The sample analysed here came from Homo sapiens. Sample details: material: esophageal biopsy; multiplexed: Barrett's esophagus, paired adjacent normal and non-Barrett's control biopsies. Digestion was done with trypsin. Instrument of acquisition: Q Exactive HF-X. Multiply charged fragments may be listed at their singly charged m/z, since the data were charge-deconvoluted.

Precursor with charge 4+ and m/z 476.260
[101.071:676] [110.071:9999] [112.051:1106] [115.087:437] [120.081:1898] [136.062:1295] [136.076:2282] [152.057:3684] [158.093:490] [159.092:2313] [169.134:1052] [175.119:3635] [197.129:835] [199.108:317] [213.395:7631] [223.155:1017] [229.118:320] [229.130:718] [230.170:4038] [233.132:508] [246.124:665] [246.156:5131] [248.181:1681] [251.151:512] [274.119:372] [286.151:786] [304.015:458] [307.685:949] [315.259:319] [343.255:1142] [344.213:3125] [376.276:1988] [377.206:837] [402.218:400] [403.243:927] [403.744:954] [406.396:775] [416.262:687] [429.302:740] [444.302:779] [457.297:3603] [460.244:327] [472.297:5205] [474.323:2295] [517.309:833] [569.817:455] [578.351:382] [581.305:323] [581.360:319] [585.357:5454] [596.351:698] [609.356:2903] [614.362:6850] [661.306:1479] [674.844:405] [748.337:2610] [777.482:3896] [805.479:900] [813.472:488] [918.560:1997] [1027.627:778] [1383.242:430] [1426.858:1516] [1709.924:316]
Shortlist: {"[TMT6plex]-LEHPVLHVSWNDAR": 0.99}
PTMs: a TMT 6/10/11-plex tag on the N-terminus
Elemental formula: C83[13C]4H133N24[15N]O23
Calculated mass: 1901.0111 Da
Explained intensity: 44%
Protein match: Inactive C-alpha-formylglycine-generating enzyme 2 (SUMF2, Q8NBJ7)
Taxon: Homo sapiens
Precursor neutral mass: 1901.011 Da
Peak assignments:
175.119: y1+ +R
246.156: y2+ +A
661.306: y5+ +WND
748.337: y6+ +S
343.255: b1+ +[TMT6plex]-L
472.297: b2+ +E
609.356: b3+ +H
805.479: b5+ +PV
403.243: b5++
918.560: b6+ +L
158.093: y1-NH3+
229.130: y2-NH3+
315.259: a1+
444.302: a2+
581.360: a3+
777.482: a5+
110.071: imm. H
159.092: imm. W
230.170: intact tag
403.744: b5++ isotope